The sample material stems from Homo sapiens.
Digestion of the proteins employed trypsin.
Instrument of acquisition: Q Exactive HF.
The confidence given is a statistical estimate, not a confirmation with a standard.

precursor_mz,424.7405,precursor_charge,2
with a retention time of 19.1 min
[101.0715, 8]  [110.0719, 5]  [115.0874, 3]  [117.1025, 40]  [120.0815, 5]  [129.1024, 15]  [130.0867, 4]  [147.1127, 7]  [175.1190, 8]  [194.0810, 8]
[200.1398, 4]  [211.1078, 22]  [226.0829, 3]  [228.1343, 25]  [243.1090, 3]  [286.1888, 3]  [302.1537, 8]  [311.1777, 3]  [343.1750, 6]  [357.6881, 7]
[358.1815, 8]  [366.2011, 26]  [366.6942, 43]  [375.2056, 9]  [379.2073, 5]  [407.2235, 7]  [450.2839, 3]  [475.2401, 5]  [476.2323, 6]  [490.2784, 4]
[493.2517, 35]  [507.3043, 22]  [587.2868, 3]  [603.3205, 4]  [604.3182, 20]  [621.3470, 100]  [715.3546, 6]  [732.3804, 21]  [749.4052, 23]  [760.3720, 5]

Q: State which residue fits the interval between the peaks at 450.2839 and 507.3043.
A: Spacing 57.0204 -> glycine (G), residue mass 57.0215.

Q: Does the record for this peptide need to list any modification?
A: No.

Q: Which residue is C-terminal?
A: K, lysine.

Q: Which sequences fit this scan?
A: VQNGFRK (confidence 99%)

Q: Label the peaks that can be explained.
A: 101.07: imm. Q; 120.08: imm. F; 129.10: y1-H2O; 130.09: y1-NH3; 147.11: y1; 200.14: a2; 211.11: b2-NH3; 228.13: b2; 243.11: internal QN; 286.19: y2-NH3; 311.18: y5++; 343.18: b6-NH3++; 366.69: y6-NH3++; 375.21: y6++; 450.28: y3; 475.24: internal NGFR; 490.28: y4-NH3; 507.30: y4; 604.32: y5-NH3; 621.35: y5; 732.38: y6-NH3; 749.41: y6

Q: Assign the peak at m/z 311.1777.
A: Ion y5++ is the peak at m/z 311.1777: the last 5 residues (NGFRK), charge 2+.

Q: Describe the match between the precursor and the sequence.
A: From the calculated m/z, 424.7405, an error of 0.0 ppm follows.

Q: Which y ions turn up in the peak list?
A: y1, y3, y4, y5 and y6.

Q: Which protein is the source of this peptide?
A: Collagen alpha-1(XVIII) chain (COL18A1, P39060), residues 1479 to 1485.